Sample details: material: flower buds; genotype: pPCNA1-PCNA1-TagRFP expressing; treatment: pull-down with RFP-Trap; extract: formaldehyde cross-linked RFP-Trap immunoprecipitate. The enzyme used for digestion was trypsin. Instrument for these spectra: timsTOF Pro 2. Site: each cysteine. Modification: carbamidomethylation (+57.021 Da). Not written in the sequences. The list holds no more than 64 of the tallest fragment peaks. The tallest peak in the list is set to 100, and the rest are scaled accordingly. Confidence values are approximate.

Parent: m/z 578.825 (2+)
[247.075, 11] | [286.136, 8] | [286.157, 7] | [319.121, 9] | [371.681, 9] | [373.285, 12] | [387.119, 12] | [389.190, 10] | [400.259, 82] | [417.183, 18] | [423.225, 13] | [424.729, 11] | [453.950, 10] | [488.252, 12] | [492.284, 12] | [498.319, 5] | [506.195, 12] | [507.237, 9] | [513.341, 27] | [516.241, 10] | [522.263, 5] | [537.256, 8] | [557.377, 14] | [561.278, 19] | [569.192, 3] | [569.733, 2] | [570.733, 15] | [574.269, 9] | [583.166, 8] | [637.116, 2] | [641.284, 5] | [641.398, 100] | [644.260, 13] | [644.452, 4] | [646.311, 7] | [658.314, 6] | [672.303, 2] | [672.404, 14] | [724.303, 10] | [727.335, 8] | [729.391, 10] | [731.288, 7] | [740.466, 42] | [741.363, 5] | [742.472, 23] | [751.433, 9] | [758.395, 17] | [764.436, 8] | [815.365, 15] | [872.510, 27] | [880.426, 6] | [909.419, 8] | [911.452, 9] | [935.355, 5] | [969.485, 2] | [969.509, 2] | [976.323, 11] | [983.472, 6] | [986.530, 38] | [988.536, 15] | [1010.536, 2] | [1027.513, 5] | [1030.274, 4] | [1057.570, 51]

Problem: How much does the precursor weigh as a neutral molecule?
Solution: By the relation M = (m/z − 1.00728) × 2, M is 1155.635 Da.

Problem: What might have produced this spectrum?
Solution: VADMVQLPGVK
Certainty: 99%

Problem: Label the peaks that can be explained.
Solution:
y6: 641.40
y4: 400.26
y10: 1057.57
y7: 740.47
y9: 986.53
y5: 513.34
b4: 417.18
a5: 488.25
internal-DM: 247.08
b5: 516.24
b9: 911.45
b3: 286.14
b10: 1010.54
y9-NH3: 969.51